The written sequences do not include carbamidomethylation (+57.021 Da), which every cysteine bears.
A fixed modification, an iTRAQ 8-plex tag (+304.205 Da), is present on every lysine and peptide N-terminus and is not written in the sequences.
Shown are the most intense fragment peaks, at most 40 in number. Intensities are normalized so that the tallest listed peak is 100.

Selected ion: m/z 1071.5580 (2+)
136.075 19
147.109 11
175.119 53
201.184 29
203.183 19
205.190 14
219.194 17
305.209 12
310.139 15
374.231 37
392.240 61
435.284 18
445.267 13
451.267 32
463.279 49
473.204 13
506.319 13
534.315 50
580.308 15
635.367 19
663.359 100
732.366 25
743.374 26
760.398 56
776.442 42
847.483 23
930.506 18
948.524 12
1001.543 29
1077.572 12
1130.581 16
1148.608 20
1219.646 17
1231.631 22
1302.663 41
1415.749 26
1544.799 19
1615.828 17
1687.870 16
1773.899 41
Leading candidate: SAAEIATEAAVPM(+15.99)EYLR
Probability: 99%
PTMs: oxidation on M13; Chemical formula: C86[13C]7H152N23[15N]O31S; Precursor error: +1.6 ppm; Intensity explained: 77%; Bond coverage: 14 of 16; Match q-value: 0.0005; Protein: Cytochrome b-c1 complex subunit Rieske, mitochondrial (PTTT1_LOCUS38781, A0A8J9TBG7); Residues: 85-101; Taxon: Phaeodactylum tricornutum; Neutral mass: 2141.101 Da
Fragment assignments:
b(4): 663.359
b(1): 392.240
y(6)-CH4SO: 760.398
y(1): 175.119
b(3): 534.315
b(2): 463.279
b(5): 776.442
y(12)-CH4SO: 1302.663
y(3): 451.267
y(9)-CH4SO: 1001.543
b(12): 1415.749
b(6): 847.483
y(11)-CH4SO: 1231.631
b(9): 1148.608
Imm-Y: 136.075
b(13)-H2O: 1544.799
a(4): 635.367
b(7)-H2O: 930.506
a(2): 435.284
y(15)-CH4SO: 1615.828
b(10): 1219.646
b(9)-H2O: 1130.581
y(4): 580.308
a(3): 506.319
b(2)-H2O: 445.267
internal VPM(+15.99)E: 473.204
b(7): 948.524
cleaved tag: 305.209
b(8): 1077.572

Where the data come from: This sample is of Phaeodactylum tricornutum origin. Experimental condition: material: cells. Peptides were produced with trypsin as the protease. Instrument used: LTQ Orbitrap Velos.